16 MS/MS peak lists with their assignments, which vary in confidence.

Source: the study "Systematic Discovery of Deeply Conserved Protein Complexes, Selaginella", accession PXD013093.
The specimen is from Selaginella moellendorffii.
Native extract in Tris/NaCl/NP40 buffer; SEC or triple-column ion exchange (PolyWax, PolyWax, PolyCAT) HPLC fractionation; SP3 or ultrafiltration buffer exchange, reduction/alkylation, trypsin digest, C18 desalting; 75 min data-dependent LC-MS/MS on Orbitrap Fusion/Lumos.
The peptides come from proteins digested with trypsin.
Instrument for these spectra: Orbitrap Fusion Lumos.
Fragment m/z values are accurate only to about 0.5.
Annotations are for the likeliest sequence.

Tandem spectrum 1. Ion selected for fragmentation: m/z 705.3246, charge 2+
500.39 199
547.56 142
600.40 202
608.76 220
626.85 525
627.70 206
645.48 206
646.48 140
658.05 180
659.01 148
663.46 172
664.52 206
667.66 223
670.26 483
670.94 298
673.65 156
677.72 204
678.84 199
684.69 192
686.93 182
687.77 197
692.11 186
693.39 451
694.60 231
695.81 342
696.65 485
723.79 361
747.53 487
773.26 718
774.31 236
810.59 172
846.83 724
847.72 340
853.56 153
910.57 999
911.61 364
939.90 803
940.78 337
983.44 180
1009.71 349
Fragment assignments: 600.40 y4 | 747.53 y5 +F | 910.57 y6 +Y | 1009.71 y7 +V | 500.39 b5 | 663.46 b6 +Y | 810.59 b7 +F | 645.48 b6-H2O | 696.65 precursor-H2O(2+) | 911.61 y6 M+1
Assignment: TGLEVYFDYM[Oxidation]R
ID confidence: probable, 90%
Also possible: none
Neutral mass: 1408.635 Da

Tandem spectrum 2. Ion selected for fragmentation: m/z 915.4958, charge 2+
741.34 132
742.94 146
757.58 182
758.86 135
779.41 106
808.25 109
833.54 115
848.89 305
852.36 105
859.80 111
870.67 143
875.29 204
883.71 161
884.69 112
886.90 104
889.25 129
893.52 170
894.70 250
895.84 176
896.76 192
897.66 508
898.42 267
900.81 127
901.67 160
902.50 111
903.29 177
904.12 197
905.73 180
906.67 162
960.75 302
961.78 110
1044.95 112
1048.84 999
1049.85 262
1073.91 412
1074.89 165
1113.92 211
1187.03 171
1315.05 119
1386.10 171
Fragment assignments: 859.80 y8 | 960.75 y9 +T | 1073.91 y10 +I | 1187.03 y11 +L | 1315.05 y12 +Q | 1386.10 y13 +A | 757.58 b7 | 870.67 b8 +I | 961.78 y9 M+1 | 1074.89 y10 M+1
Assignment: SEEVAQLITTESGKPIK
ID confidence: confident, 99%
Also possible: none
From protein: NADP-dependent glyceraldehyde-3-phosphate dehydrogenase (SELMODRAFT_421861, D8SGK9)
Taxon: Selaginella moellendorffii
Neutral mass: 1828.977 Da

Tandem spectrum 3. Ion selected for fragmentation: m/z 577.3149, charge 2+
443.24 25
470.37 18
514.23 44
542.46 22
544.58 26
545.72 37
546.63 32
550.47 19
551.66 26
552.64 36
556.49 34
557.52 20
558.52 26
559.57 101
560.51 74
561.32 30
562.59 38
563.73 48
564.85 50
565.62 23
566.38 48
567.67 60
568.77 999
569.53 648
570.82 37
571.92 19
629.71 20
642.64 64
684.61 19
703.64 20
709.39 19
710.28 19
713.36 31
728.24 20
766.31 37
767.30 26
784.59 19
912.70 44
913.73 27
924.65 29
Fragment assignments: 568.77 precursor-H2O(2+)
Assignment: QIDLVDHSVK
ID confidence: probable, 90%
Also possible: none
Neutral mass: 1152.615 Da

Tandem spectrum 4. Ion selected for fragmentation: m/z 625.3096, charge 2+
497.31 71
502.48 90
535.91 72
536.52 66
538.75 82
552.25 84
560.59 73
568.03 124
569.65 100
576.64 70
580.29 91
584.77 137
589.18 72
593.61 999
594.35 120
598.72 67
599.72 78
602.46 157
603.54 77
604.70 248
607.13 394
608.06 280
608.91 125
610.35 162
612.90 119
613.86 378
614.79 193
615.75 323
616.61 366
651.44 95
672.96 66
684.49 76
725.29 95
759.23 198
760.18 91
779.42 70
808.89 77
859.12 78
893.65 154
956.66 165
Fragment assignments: 552.25 y4 | 651.44 y5 +V | 779.42 y6 +K | 893.65 y7 +N | 568.03 y10(2+) +AAV | 956.66 b9 | 616.61 precursor-H2O(2+)
Assignment: DAAVNKVEEM[Oxidation]K
ID confidence: probable, 90%
Also possible: none
From protein: Cyanobacterial aminoacyl-tRNA synthetase CAAD domain-containing protein (SELMODRAFT_423707, D8SMM1)
Taxon: Selaginella moellendorffii
Neutral mass: 1248.605 Da

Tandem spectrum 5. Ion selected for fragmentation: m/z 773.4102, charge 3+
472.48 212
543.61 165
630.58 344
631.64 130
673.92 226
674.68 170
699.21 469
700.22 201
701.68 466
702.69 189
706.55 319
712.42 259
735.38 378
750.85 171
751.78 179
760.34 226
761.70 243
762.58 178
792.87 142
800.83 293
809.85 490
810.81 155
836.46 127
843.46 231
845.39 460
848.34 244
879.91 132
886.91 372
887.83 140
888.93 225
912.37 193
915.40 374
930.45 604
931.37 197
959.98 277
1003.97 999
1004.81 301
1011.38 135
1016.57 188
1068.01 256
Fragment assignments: 472.48 y4 | 543.61 y5 +A | 630.58 y6 +S | 701.68 y7 +A | 792.87 y15(2+) | 886.91 y17(2+) +ST | 930.45 y18(2+) +S | 1003.97 y19(2+) +F | 1068.01 y20(2+) +Q | 712.42 y20(3+) | 760.34 b14(2+) | 809.85 b15(2+) +V | 845.39 b16(2+) +A | 888.93 b17(2+) +S | 735.38 y14(2+) or b7 | 800.83 y8 or b15-H2O(2+) | 631.64 y6 M+1 | 702.69 y7 M+1
Assignment: ALQFSSTDPSHLSFVASAAILR
ID confidence: probable, 90%
Also possible: none
Neutral mass: 2317.209 Da

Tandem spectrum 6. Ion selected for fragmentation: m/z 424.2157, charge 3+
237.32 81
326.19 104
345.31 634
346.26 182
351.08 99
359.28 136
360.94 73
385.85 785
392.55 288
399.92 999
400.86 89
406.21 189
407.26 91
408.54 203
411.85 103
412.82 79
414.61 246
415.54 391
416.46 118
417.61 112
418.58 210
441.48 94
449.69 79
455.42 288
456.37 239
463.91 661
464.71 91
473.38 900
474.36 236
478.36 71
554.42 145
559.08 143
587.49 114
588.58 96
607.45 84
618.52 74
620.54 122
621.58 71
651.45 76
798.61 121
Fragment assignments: 345.31 y3 +GLR | 473.38 y4 +Q | 237.32 y4(2+) | 620.54 y5 +F | 359.28 y6(2+) +P | 559.08 y9(2+) +DHF | 607.45 y10(2+) +P | 554.42 b5 | 651.45 b6 +P | 326.19 b6(2+) | 798.61 b7 +F | 399.92 b7(2+) | 463.91 b8(2+) +Q | 418.58 precursor-H2O(3+) | 474.36 y4 M+1
Assignment: GPDHFPFQGLR
ID confidence: likely, 80%
Also possible: GPDHFPFQGIR (unlikely, 20%)
Neutral mass: 1269.625 Da

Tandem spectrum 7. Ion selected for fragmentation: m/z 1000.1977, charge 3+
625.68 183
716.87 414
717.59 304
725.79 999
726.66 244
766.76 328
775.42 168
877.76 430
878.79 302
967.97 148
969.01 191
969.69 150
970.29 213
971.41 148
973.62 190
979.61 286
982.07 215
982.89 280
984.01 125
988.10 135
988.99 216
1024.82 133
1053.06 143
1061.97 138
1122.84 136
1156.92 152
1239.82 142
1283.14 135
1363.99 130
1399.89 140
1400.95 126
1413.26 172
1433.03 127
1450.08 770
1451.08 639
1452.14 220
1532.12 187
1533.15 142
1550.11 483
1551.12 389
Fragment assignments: 877.76 y7 | 1024.82 y8 +M[Oxidation] | 1239.82 y10 +NT | 1450.08 y12 +PI | 1122.84 b11 | 1363.99 b14 +AGL | 1550.11 b16 +SV | 988.10 b20(2+) | 1061.97 b21(2+) +M[Oxidation] | 1283.14 b25(2+) | 766.76 b16-H2O(2+) | 725.79 y12(2+) or b15(2+) | 1433.03 y12-NH3 or b15-H2O | 1532.12 y13-NH3 or b16-H2O | 878.79 y7 M+1 | 1551.12 b16 M+1
Assignment: LGAIVTDHDSIAGLSVPINTM[Oxidation]PVM[Oxidation]VFIR
ID confidence: probable, 90%
Also possible: none
Neutral mass: 2997.571 Da

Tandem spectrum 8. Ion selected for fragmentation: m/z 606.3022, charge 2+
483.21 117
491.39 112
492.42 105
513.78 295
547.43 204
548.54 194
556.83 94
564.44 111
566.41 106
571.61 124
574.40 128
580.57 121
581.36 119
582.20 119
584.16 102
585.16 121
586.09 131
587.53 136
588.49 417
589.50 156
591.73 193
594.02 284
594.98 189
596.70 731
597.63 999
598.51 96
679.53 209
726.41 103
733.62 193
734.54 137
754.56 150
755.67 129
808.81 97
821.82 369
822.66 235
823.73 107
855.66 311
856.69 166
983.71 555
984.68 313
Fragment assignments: 754.56 y6 | 855.66 y7 +T | 983.71 y9 +GA | 587.53 b6-H2O | 597.63 precursor-H2O(2+) | 856.69 y7 M+1 | 984.68 y9 M+1
Assignment: VEGATFEM[Oxidation]LAK
ID confidence: confident, 99%
Also possible: none
Neutral mass: 1210.590 Da

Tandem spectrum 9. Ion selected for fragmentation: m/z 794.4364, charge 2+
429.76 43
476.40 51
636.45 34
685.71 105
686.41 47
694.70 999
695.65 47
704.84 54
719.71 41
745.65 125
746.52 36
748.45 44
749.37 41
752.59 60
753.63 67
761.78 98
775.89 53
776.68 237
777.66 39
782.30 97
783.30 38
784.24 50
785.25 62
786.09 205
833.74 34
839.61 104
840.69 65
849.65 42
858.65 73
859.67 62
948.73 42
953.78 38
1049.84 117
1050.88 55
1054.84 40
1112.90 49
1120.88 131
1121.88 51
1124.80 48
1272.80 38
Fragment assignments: 476.40 y4 | 849.65 y7 +M[Oxidation]LL | 948.73 y8 +V | 1049.84 y9 +T | 1120.88 y10 +A | 694.70 y13(2+) +PGL | 1112.90 b11 | 1272.80 y12-H2O | 858.65 a9 | 685.71 y6-NH3 or y13-H2O(2+) | 1050.88 y9 M+1 | 1121.88 y10 M+1
Assignment: EAPGLATVM[Oxidation]LLESLK
ID confidence: probable, 90%
Also possible: none
Neutral mass: 1586.858 Da

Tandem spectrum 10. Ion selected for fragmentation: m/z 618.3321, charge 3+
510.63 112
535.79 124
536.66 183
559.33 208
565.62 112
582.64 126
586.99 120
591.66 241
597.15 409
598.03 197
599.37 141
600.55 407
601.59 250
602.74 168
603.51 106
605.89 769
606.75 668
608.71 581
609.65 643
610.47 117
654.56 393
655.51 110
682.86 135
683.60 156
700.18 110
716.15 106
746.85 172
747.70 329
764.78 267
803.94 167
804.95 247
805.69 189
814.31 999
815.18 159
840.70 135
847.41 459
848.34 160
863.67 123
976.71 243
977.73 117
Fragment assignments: 700.18 y13(2+) | 764.78 y14(2+) +E | 814.31 y15(2+) +V | 600.55 b11(2+) or y11(2+) | 654.56 b6 or y6
Assignment: LLVEAKPSM[Oxidation]TLFTGSSR
ID confidence: probable, 90%
Also possible: none
Neutral mass: 1851.974 Da

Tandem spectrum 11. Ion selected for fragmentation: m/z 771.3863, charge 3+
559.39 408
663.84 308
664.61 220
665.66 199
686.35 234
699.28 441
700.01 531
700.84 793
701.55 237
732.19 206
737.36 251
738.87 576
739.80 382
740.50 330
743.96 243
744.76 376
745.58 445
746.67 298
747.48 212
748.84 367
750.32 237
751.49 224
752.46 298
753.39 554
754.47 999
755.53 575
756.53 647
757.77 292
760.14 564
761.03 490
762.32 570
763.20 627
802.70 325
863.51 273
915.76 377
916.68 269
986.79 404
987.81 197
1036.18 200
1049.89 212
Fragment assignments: 802.70 y7 | 915.76 y8 +I | 986.79 y9 +A | 663.84 b13(2+) | 916.68 y8 M+1 | 987.81 y9 M+1
Assignment: IM[Oxidation]VHQPM[Oxidation]GGASGQAIDVEIQAK
ID confidence: possible, 60%
Also possible: none
Neutral mass: 2311.137 Da

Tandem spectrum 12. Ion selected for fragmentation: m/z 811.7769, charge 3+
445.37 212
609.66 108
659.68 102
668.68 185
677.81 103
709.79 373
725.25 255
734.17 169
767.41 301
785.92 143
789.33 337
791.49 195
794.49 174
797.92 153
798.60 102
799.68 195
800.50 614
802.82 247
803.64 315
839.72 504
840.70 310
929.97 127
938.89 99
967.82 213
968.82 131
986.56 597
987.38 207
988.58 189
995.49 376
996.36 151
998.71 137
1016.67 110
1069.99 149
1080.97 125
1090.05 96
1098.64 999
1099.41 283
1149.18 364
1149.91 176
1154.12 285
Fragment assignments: 445.37 y4 | 839.72 y8 | 967.82 y9 +K | 1080.97 y10 +L | 609.66 y11(2+) +H | 709.79 y13(2+) +IS | 767.41 y14(2+) +D | 1069.99 y19(2+) | 1016.67 b9 | 677.81 b12(2+) +ISH | 734.17 b13(2+) +L | 938.89 b17(2+) | 995.49 b18(2+) +L | 998.71 b9-H2O | 668.68 b12-H2O(2+) | 789.33 b14-H2O(2+) | 725.25 b13-H2O(2+) or b20(3+) | 840.70 y8 M+1 | 968.82 y9 M+1
Assignment: HTGYTLLDDISHLKPALLPSNK
ID confidence: probable, 90%
Also possible: none
Neutral mass: 2432.309 Da

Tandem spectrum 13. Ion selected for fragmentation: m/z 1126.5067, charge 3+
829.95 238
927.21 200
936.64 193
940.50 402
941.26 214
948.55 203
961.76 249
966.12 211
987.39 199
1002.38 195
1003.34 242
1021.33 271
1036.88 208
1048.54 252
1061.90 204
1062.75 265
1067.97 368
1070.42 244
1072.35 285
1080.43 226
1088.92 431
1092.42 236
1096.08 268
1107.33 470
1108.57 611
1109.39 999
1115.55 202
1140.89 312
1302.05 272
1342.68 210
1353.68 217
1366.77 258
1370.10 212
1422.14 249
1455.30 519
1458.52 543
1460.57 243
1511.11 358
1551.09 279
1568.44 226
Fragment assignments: 1302.05 y22(2+) | 1070.42 b9 | 936.64 b16(2+) | 987.39 b17(2+) +T | 1080.43 b19(2+) +DA
Assignment: EAALVEYFM[Oxidation]DESLDELTDAVEEQSEELEK
ID confidence: possible, 60%
Also possible: none
Neutral mass: 3376.498 Da

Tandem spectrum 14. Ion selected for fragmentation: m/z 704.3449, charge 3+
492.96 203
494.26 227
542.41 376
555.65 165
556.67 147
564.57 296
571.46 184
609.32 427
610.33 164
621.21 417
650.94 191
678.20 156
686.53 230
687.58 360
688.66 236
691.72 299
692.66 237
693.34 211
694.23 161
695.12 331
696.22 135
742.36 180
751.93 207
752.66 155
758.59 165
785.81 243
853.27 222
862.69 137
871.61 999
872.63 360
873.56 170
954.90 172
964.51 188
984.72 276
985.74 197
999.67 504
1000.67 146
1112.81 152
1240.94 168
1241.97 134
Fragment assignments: 494.26 y4 | 609.32 y5 +D | 564.57 y9(2+) | 742.36 y12(2+) +ELL | 785.81 y13(2+) +S | 542.41 b5 | 758.59 b7 +SE | 984.72 b9 +LL | 492.96 b9(2+) | 1112.81 b10 +Q | 751.93 b13(2+) +QYV | 853.27 b15(2+) +DS | 621.21 b11(2+) or y10(2+) | 871.61 y7 or b8 | 999.67 y8 or y17(2+) | 1240.94 b11 or y10 | 610.33 y5 M+1 | 985.74 b9 M+1
Assignment: LAEEVSELLQQYVDSMEK
ID confidence: confident, 99%
Also possible: none
Neutral mass: 2110.013 Da

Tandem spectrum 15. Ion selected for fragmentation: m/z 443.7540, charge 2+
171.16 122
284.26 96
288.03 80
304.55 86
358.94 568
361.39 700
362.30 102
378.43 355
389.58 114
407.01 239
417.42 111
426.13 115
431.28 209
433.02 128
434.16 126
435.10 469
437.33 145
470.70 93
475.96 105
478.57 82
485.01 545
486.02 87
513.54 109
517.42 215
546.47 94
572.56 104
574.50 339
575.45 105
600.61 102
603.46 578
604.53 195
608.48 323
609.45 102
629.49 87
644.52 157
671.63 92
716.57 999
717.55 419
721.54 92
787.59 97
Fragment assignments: 288.03 y2 +LR | 417.42 y3 +E | 546.47 y4 +E | 603.46 y5 +G | 716.57 y6 +L | 358.94 y6(2+) | 787.59 y7 +A | 171.16 b2 +VA | 284.26 b3 +L | 435.10 precursor-H2O(2+) | 604.53 y5 M+1 | 717.55 y6 M+1
Assignment: VALGEELR
ID confidence: confident, 99%
Also possible: none
From protein: Biotin carboxylase (SELMODRAFT_154584, D8SE04)
Taxon: Selaginella moellendorffii
Neutral mass: 885.493 Da

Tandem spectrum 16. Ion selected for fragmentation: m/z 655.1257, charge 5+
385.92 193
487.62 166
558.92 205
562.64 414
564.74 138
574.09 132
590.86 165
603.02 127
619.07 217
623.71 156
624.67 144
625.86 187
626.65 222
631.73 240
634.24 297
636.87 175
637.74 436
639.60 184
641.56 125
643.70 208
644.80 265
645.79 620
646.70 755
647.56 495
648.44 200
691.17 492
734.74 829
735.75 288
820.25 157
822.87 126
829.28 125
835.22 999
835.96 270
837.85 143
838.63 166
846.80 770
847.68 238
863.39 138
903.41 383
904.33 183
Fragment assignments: 820.25 y7 | 691.17 y13(2+) | 863.39 y17(2+) | 385.92 b6(2+) | 574.09 b10(2+) | 846.80 b16(2+) | 903.41 b17(2+) +L
Assignment: KRQEEVPAAHGQESSGLSSGLESSGFESKPR
ID confidence: probable, 90%
Also possible: none
Neutral mass: 3270.592 Da